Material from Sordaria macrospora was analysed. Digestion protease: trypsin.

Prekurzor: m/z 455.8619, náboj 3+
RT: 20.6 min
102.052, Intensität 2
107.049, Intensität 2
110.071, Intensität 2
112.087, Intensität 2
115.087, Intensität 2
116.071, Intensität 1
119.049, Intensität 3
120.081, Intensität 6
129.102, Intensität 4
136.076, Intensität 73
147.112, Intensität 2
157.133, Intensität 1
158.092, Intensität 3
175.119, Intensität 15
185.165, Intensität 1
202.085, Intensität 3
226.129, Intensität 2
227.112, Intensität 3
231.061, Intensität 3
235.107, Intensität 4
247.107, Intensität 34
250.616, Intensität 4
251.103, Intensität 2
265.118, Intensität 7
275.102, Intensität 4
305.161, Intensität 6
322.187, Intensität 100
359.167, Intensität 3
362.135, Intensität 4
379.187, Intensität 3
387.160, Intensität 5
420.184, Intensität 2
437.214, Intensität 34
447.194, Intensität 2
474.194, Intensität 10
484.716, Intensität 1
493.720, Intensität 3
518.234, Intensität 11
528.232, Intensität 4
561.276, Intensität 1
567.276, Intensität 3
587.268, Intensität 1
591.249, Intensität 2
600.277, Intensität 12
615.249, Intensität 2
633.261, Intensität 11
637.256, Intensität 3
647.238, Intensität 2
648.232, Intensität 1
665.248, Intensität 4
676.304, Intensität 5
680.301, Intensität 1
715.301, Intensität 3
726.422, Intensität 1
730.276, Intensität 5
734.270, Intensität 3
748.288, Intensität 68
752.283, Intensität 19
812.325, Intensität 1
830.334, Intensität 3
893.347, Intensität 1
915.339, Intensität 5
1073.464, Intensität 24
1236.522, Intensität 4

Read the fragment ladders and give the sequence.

The precursor m/z of 455.8619 at charge 3+ translates to a neutral mass of 1364.564 Da.

y series, read from the C-terminus, starting from water plus a proton (19.018):
y1 175.119: +156.101 = R
y2 322.187: +147.068 = F
y3 437.214: +115.027 = D
y4 600.277: +163.063 = Y
y5 715.301: +115.024 = D
y6 830.334: +115.033 = D
y8 1073.464: +243.130 = a gap that could be D + K, or R + S
y9 1236.522: +163.058 = Y
The whole peptide (MH+) lies 129.05 above the last y ion, matching E

Sequence with mass gaps: EY[243.130]DDYDFR.

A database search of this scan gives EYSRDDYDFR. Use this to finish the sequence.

- SR: calculated 243.133, observed 243.130
Total: 1364.563 Da calculated, 1364.564 Da from the precursor.

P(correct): 99%
Peaks accounted for: 175.119 = y1, 322.187 = y2, 437.214 = y3, 600.277 = y4, 715.301 = y5, 830.334 = y6, 493.720 = y7^2, 1073.464 = y8, 1236.522 = y9, 158.092 = y1-NH3, 305.161 = y2-NH3, 420.184 = y3-NH3, 812.325 = y6-H2O, 484.716 = y7-H2O^2, 528.232 = y8-H2O^2, 275.102 = b2-H2O, 362.135 = b3-H2O, 518.234 = b4-H2O, 633.261 = b5-H2O, 748.288 = b6-H2O, 265.118 = a2, 231.061 = internal DD, 251.103 = internal YS, 359.167 = internal SRD, 387.160 = internal RDD, 474.194 = internal SRDD, 112.087 = R-NH3 immonium, 120.081 = F immonium, 136.076 = Y immonium